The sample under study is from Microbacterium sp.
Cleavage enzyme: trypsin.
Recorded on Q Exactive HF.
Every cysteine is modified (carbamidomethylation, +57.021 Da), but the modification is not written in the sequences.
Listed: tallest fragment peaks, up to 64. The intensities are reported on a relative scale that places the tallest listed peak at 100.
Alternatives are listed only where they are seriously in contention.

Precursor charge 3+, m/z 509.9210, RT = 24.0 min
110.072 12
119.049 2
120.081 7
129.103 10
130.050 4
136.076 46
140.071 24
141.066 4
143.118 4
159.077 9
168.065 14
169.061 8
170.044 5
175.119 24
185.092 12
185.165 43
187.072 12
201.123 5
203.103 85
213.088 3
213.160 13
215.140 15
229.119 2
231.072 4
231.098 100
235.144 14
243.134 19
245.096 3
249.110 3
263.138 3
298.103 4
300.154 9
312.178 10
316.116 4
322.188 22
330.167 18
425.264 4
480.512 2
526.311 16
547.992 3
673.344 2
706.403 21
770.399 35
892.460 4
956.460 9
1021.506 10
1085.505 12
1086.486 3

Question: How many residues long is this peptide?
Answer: 13 residues long.

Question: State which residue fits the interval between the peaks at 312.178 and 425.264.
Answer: Between the peaks lies a gap of 113.086, matching leucine or isoleucine (L/I), for which the residue mass is 113.084.

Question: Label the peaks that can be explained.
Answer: y1+ +R 175.119; y2+ +H 312.178; y3+ +L 425.264; y4+ +T 526.311; y5+ +M[Oxidation] 673.344; y6+ +P 770.399; y8+ +GE 956.460; y9+ +E 1085.505; b2+ +TE 231.098; b3+ +V 330.167; y6-CH4SO+ 706.403; y8-CH4SO+ 892.460; y9-CH4SO+ 1021.506; b2-H2O+ 213.088; a2+ 203.103; int EG-CO 159.077; int EG-H2O 169.061; int VI-CO 185.165; int EG 187.072; int EV-CO 201.123; int VI 213.160; int TL 215.140; int EV 229.119; int IE 243.134; int PM[Oxidation] 245.096; int EGE-H2O 298.103; int IEG 300.154; int EGE 316.116; Imm-H 110.072

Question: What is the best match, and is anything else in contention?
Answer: TEVIEGEPM[Oxidation]TLHR
Certainty: 99%

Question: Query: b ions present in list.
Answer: b2 and b3.

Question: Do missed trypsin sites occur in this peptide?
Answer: None were missed.

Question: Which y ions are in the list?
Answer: y1, y2, y3, y4, y5, y6, y8 and y9.

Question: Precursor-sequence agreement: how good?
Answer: Using the theoretical m/z of 509.9206, one obtains an error of +0.8 ppm.